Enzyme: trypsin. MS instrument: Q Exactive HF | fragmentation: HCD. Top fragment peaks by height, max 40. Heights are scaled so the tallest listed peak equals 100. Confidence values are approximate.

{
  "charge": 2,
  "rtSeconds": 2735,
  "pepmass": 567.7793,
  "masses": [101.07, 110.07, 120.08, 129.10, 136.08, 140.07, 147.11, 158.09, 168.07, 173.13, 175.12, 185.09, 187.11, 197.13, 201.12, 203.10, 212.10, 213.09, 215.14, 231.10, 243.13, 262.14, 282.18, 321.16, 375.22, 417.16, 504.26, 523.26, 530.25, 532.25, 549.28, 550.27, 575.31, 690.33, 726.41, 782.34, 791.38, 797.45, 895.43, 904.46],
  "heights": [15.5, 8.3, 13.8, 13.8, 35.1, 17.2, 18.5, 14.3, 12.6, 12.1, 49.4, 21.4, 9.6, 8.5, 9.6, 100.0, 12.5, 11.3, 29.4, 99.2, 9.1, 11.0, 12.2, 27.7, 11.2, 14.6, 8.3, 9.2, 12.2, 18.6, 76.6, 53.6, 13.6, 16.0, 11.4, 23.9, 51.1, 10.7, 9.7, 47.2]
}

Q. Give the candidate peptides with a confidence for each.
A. TEITDAEIDK
P(correct): 0.99

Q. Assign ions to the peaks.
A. [(147.11, "y1"), (262.14, "y2"), (375.22, "y3"), (504.26, "y4"), (575.31, "y5"), (690.33, "y6"), (791.38, "y7"), (904.46, "y8"), (231.10, "b2"), (129.10, "y1-H2O"), (213.09, "b2-H2O"), (203.10, "a2"), (197.13, "internal-IT-H2O"), (215.14, "internal-IT"), (243.13, "internal-EI"), (417.16, "internal-TDAE")]